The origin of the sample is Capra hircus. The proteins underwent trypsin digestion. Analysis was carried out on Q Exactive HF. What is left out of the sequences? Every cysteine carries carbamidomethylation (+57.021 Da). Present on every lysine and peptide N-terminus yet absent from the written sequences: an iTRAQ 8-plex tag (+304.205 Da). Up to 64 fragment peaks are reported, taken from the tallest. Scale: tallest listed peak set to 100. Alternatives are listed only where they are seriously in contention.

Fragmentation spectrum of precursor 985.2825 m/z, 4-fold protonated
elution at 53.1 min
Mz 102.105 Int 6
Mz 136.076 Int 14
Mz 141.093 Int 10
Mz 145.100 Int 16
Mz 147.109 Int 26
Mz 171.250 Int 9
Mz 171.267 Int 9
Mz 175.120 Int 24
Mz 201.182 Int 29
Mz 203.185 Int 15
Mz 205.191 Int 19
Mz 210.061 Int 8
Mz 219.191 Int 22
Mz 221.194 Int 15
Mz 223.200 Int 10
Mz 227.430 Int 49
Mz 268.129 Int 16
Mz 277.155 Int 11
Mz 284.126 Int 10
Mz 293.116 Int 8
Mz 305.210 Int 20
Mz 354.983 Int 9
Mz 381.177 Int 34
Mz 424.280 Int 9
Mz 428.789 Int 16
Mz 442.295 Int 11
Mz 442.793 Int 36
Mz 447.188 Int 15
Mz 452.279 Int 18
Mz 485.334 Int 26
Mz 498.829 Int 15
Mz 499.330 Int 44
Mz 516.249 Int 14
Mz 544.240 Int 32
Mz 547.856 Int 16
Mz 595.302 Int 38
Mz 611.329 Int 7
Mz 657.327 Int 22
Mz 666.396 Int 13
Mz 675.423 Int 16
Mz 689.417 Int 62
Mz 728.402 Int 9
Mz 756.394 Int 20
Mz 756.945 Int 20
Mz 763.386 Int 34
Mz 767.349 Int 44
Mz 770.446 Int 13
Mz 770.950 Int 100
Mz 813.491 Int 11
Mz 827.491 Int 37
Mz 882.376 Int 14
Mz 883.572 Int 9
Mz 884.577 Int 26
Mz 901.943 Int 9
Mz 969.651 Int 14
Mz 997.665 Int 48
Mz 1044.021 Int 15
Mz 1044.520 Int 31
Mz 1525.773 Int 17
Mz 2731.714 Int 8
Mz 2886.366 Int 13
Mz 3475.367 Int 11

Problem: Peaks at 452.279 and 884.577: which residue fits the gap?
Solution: The match is lysine (K) with an iTRAQ 8-plex tag: gap 432.298, residue mass 432.300.

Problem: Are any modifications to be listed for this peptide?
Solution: No modification to report.

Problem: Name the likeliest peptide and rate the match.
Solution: FKLPPGEYIVVPSTFEPNKDGDFCIR 0.99

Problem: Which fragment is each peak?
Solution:
mz,ion
770.950,b8++
689.417,b7++
997.665,b3
767.349,y6
499.330,b3++
595.302,y4
827.491,b9++
442.793,b2++
763.386,y10++
381.177,int(PPGE)
544.240,int(PPGEY)
1044.520,y15++ iso1
884.577,b2
175.120,y1
657.327,int(PPGEYI)
305.210,tag ion
452.279,b1
1525.773,y10
547.856,b4++
1044.021,y15++
447.188,int(PGEY)
136.076,Y immonium
882.376,y7
277.155,int(YI)
424.280,a1

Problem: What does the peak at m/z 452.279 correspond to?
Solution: m/z 452.279 is identified as b1, representing the first residue (F), charge 1+.